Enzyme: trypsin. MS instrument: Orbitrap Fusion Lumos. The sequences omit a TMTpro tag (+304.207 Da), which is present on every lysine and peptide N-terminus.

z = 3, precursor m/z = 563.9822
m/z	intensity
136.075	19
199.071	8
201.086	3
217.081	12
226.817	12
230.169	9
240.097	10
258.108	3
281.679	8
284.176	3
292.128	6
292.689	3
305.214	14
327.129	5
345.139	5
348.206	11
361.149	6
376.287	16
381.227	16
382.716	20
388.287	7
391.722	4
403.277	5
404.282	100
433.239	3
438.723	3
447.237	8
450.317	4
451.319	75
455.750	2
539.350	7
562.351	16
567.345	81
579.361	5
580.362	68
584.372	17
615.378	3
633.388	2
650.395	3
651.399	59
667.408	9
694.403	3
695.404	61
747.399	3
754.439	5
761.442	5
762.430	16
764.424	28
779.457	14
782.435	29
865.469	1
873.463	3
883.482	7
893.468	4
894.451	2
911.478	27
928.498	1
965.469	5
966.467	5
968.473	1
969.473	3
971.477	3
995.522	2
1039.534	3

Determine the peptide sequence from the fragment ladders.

Neutral mass 1688.925 Da (precursor m/z 563.9822, 3+).

Start at 19.018 (water plus a proton) and follow the y series from the C-terminus:
y1 451.319: +432.301 = K(+304.21)
y2 580.362: +129.043 = E
y3 651.399: +71.037 = A
y4 779.457: +128.058 = Q
y6 995.522: +216.065 = a mass that would fit D + T, or E + S
Going from the last y ion to the whole peptide (MH+): 694.41 = an unread stretch

From a start of one proton (1.007), the b ions read from the N-terminal end:
b1 404.282: +403.275 = V with the terminal +304.21
b2 567.345: +163.063 = Y
b3 695.404: +128.059 = Q
b4 782.435: +87.031 = S
b5 911.478: +129.043 = E
b6 1039.534: +128.056 = Q
Remaining mass between the last b ion and MH+ - H2O: 632.39 = an unread stretch

So the match is VYQSEQAEK, and its mass works out to 1688.923 Da.

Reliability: 99%
Peak annotations:
136.075	immonium Y
199.071	internal SE-H2O
201.086	internal AE
217.081	internal SE
240.097	internal EQ-H2O
258.108	internal EQ
281.679	y2-H2O 2+
292.128	internal YQ
305.214	cleaved tag
327.129	internal QSE-H2O
345.139	internal QSE
376.287	a1
381.227	y4-H2O 2+
404.282	b1
451.319	y1
539.350	a2
562.351	y2-H2O
567.345	b2
580.362	y2
633.388	y3-H2O
651.399	y3
667.408	a3
695.404	b3
754.439	a4
761.442	y4-H2O
762.430	y4-NH3
764.424	b4-H2O
779.457	y4
782.435	b4
883.482	a5
893.468	b5-H2O
894.451	b5-NH3
911.478	b5
995.522	y6
1039.534	b6